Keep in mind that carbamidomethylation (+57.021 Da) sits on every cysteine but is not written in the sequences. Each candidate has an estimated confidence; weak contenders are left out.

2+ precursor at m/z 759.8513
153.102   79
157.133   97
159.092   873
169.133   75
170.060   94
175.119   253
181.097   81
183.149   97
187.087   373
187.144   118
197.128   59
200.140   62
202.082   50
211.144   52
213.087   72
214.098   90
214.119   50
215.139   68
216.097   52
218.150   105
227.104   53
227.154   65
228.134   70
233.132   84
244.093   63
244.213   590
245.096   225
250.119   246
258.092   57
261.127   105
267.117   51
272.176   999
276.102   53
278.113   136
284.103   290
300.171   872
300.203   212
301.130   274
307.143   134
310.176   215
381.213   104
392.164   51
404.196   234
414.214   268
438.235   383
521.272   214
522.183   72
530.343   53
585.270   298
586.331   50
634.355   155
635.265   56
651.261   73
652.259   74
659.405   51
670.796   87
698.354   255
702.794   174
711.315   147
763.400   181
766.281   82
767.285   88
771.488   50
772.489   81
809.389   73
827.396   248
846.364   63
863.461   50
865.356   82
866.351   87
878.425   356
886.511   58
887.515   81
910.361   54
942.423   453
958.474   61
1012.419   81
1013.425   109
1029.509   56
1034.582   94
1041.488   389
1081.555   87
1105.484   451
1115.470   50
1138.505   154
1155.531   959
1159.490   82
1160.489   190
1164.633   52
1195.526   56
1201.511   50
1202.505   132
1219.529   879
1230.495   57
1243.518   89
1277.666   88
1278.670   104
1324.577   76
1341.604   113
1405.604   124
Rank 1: IWNYDELM[Oxidation]GAYK (99%)
Chemical formula: C70H99N15O21S | Precursor error: +1.3 ppm | Bond coverage: 10 of 11 | Protein: asparagine--tRNA ligase (EHI_126920, C4LWW8) | Stretches of unproven order: Y11-K12
Ion assignments: 159.092 -> immonium W, 233.132 -> internal-LM[Oxidation]-CO, 250.119 -> internal-NY-CO, 261.127 -> internal-LM[Oxidation], 272.176 -> a2, 276.102 -> internal-M[Oxidation]GA, 278.113 -> internal-NY, 300.171 -> b2, 301.130 -> internal-WN, 310.176 -> y2, 381.213 -> y3, 414.214 -> b3, 438.235 -> y4, 521.272 -> y5-CH4SO, 522.183 -> internal-NYDE, 585.270 -> y5, 634.355 -> y6-CH4SO, 698.354 -> y6, 763.400 -> y7-CH4SO, 809.389 -> y7-H2O, 827.396 -> y7, 878.425 -> y8-CH4SO, 942.423 -> y8, 1041.488 -> y9-CH4SO, 1105.484 -> y9, 1155.531 -> y10-CH4SO, 1201.511 -> y10-H2O, 1202.505 -> y10-NH3, 1219.529 -> y10, 1341.604 -> y11-CH4SO, 1405.604 -> y11

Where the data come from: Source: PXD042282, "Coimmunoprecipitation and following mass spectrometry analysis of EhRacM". The biological source of the sample is Entamoeba histolytica HM-1:IMSS. The peptides come from proteins digested with trypsin. The experiment used Orbitrap Fusion Lumos as its mass spectrometer.